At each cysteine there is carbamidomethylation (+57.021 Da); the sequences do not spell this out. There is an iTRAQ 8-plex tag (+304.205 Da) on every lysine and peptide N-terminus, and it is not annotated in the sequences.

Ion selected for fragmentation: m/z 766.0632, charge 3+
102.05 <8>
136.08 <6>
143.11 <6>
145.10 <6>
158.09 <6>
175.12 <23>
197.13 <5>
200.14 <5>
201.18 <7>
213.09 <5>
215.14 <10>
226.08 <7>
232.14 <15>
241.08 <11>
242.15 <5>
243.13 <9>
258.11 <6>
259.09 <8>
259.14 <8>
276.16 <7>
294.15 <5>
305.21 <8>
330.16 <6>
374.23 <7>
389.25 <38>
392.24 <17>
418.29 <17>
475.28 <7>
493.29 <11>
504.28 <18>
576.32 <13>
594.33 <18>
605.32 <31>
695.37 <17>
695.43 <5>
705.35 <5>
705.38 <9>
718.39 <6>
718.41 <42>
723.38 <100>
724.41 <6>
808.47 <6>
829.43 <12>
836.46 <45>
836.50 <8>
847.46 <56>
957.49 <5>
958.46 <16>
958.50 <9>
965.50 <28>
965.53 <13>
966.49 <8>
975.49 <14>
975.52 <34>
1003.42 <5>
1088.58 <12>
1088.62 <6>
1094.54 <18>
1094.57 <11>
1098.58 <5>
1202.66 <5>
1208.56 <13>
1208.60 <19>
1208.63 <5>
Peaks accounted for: b4 = 723.38, y7 = 847.46, b5 = 836.46, y6 = 718.41, y3 = 389.25, y8 = 975.52, y5 = 605.32, b6 = 965.50, y1 = 175.12, b8 = 1208.60, b7 = 1094.54, y4 = 504.28, b3 = 594.33, b1 = 392.24, b3-H2O = 576.32, y9 = 1088.58, y7-H2O = 829.43, b2 = 493.29, int(LT) = 215.14, b4-H2O = 705.38, int(EL) = 243.13, y8-NH3 = 958.50, imm E = 102.05, y2-NH3 = 259.14, cleaved tag = 305.21, y2 = 276.16, b2-H2O = 475.28, int(LTD) = 330.16, y1-NH3 = 158.09, int(QE) = 258.11, a5 = 808.47, int(LT-H2O) = 197.13, int(LQ) = 242.15, y8-H2O = 957.49, y10 = 1202.66
Best candidate: STTELEENLQELTDLTR
Estimated probability: 0.99
Mods: only the fixed ones | Theoretical neutral mass: 2295.1749 Da | Precursor mass error: -3.1 ppm | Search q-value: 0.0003 | Protein: Utrophin (UTRN, A0ABI7X2K6) | Precursor neutral mass: 2295.168 Da

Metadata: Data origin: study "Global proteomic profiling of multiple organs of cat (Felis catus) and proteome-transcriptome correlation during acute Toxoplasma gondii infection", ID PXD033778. Sample origin: Felis catus. The sample: time: 7 days post-infection. Protease used: trypsin. Mass spectrometer: TripleTOF 5600.